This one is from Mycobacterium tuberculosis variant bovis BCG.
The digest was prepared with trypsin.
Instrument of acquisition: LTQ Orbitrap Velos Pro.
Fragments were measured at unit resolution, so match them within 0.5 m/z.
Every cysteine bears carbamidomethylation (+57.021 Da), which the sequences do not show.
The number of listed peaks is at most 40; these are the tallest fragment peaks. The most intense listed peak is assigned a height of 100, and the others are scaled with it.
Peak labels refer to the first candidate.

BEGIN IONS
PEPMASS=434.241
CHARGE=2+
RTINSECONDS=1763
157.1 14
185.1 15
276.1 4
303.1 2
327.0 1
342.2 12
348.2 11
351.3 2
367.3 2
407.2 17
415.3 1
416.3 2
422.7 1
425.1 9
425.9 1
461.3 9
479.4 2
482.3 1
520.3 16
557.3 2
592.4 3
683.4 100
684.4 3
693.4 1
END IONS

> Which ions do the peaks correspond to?
mz,ion
276.1,y2+
407.2,y3+
520.3,y4+
683.4,y5+
342.2,y5++
185.1,b2+
348.2,b3+
461.3,b4+
592.4,b5+
693.4,b6+
157.1,a2+ or y1-H2O+
425.1,prec-H2O++
684.4,y5+ isotope

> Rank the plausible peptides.
1) AIYLMTR (confident)

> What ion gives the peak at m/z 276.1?
For m/z 276.1, the assignment is y2+: the last 2 residues (TR), charge 1+.